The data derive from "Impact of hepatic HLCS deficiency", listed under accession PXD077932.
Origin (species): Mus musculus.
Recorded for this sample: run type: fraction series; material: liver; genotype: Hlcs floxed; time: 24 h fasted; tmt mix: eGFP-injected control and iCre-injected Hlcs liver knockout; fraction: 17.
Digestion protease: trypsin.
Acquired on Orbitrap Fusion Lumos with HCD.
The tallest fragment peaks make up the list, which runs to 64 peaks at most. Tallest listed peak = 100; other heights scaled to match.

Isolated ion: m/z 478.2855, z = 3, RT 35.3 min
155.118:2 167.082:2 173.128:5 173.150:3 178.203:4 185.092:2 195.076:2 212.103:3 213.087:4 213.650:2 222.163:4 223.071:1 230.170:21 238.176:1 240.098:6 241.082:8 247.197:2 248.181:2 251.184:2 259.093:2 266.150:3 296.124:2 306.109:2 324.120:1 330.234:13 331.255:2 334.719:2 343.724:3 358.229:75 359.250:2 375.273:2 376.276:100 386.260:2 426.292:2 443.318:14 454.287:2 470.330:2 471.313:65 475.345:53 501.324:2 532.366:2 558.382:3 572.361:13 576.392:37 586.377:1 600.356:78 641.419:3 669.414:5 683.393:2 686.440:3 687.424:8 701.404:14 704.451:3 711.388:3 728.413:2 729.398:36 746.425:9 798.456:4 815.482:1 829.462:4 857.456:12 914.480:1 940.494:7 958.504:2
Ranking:
* (tmt)-QIEEQTVK(tmt) 0.99
Elemental formula: C57[13C]8H111N13[15N]2O20
Error: +0.5 ppm
Organism: Mus musculus
Neutral mass: 1431.835 Da
Order not fixed by the main ion series: none
Fragment annotation: intact tag = 230.170; y2²⁺ = 238.176; EE-H2O internal = 241.082; EE internal = 259.093; a1 = 330.234; y4-H2O²⁺ = 343.724; b1 = 358.229; y1-NH3 = 359.250; y1 = 376.276; a2 = 443.318; b2-NH3 = 454.287; b2 = 471.313; y2 = 475.345; y3-H2O = 558.382; a3 = 572.361; y3 = 576.392; b3 = 600.356; y4-H2O = 686.440; y4-NH3 = 687.424; a4 = 701.404; y4 = 704.451; b4-H2O = 711.388; b4 = 729.398; y5-H2O = 815.482; a5 = 829.462; b5 = 857.456; b6-H2O = 940.494; b6 = 958.504